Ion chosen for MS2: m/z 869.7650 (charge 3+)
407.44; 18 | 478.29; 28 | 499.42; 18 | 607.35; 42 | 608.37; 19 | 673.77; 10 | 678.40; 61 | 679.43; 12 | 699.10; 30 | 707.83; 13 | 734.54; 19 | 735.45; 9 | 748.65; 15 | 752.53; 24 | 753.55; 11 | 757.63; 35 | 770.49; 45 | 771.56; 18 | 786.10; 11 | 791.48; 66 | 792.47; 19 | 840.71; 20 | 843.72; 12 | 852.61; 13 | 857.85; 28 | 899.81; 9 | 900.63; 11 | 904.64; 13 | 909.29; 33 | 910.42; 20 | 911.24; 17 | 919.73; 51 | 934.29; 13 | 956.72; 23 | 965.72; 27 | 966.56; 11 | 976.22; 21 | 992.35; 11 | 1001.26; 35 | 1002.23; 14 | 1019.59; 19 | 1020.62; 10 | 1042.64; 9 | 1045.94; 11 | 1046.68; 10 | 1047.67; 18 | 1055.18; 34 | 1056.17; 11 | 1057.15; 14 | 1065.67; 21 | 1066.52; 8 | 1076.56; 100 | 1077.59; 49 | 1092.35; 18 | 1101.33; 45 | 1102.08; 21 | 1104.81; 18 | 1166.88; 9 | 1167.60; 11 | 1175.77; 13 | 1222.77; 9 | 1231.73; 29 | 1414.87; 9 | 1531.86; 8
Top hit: SIAQVGTISANSDTSVGDIIAEAMEK
Estimated confidence: firm, 99%
Mods: none; Chemical formula: C108H183N29O43S; Calculated mass: 2606.2745 Da; Error: -0.5 ppm; Bond coverage: 16 of 25; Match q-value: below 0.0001; Measured neutral mass: 2606.273 Da
Marked peaks: 1076.56 is y10; 791.48 is y7; 678.40 is y6; 919.73 is y18^2; 1077.59 is y10 M+1; 1101.33 is b23^2; 770.49 is b8; 607.35 is y5; 1001.26 is b21^2; 757.63 is b16-18^2; 1055.18 is y21^2; 909.29 is b19^2; 478.29 is y4; 965.72 is b20^2; 752.53 is b8-18; 956.72 is b20-18^2; 976.22 is y19^2; 1065.67 is b22^2; 840.71 is y16^2; 792.47 is y7 M+1; 1019.59 is y9; 608.37 is y5 M+1; 499.42 is b5; 771.56 is b8 M+1; 1092.35 is b23-18^2; 1104.81 is y22^2; 904.64 is y8; 1175.77 is y11; 852.61 is b18^2; 679.43 is y6 M+1; 753.55 is b8-18 M+1; 786.10 is b17-18^2; 1020.62 is y9 M+1; 1166.88 is b24^2; 1042.64 is b11; 1531.86 is b16

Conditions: Species listed for the study: Bathymodiolus thermophilus and Bathymodiolus azoricus. The digesting enzyme was trypsin. Fragment m/z values are accurate only to about 0.5.